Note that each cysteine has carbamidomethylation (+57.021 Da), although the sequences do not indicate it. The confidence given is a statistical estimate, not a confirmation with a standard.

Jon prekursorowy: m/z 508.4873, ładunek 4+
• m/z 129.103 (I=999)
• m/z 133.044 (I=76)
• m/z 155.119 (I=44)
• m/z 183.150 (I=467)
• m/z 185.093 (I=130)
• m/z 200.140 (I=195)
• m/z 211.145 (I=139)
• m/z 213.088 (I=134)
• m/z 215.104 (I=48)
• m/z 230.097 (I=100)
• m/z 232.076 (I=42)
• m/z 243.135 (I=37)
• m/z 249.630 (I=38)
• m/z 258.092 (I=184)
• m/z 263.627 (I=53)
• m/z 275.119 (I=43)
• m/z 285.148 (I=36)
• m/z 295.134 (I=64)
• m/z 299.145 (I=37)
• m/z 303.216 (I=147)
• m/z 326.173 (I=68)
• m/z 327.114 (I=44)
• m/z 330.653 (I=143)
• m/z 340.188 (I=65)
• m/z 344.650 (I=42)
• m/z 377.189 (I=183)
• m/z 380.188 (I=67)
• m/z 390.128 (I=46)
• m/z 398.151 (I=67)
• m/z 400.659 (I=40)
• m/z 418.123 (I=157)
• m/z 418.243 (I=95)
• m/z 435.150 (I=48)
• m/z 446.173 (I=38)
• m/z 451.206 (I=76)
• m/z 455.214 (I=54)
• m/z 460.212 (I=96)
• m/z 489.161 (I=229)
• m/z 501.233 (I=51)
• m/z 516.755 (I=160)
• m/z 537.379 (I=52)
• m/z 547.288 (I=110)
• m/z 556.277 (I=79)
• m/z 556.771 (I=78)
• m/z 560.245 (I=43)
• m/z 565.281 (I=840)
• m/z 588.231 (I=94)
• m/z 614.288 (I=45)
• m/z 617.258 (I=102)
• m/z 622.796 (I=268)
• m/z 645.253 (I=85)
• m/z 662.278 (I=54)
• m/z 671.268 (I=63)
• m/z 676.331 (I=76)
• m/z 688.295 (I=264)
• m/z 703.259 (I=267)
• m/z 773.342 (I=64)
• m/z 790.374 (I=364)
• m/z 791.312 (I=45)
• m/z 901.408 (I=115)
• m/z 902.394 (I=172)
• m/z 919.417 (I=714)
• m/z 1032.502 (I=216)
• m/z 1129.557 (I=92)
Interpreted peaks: 303.216 is y2 +RK, 418.243 is y3 +D, 547.288 is y4 +E, 676.331 is y5 +E, 790.374 is y6 +N, 919.417 is y7 +E, 460.212 is y7++, 1032.502 is y8 +I, 516.755 is y8++, 1129.557 is y9 +P, 565.281 is y9++, 377.189 is y9+++, 622.796 is y10++ +D, 200.140 is b2 +AK, 617.258 is b5 +PCC, 688.295 is b6 +A, 344.650 is b6++, 902.394 is b8 +VD, 556.771 is b10++ +PI, 129.103 is y1-H2O, 773.342 is y6-NH3, 901.408 is y7-H2O, 451.206 is y7-H2O++, 556.277 is y9-H2O++, 614.288 is y10-NH3++, 671.268 is b6-NH3, 183.150 is int(PI-CO), 185.093 is int(DP-CO), 211.145 is int(PI), 213.088 is int(DP), 215.104 is int(VD), 230.097 is int(PC-CO), 232.076 is int(CA), 243.135 is int(IE), 258.092 is int(PC), 326.173 is int(DPI), 340.188 is int(PIE), 418.123 is int(PCC), 446.173 is int(CAVD), 455.214 is int(DPIE), 489.161 is int(PCCA), 588.231 is int(PCCAV), 703.259 is int(PCCAVD), 133.044 is C(cam) immonium
Possible peptides:
#1 AKPCCAVDPIENEEDRK (near certain)
Modified residues: only the fixed ones
Chemical formula: C82H135N25O31S2
Calculated monoisotopic mass: 2029.9197 Da
Precursor error: +0.2 ppm
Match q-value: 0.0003
Precursor neutral mass: 2029.920 Da
Cleavage: one end was not made by the enzyme

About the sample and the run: For digestion, trypsin was used. Spectra from Orbitrap Exploris 480, fragmentation method HCD.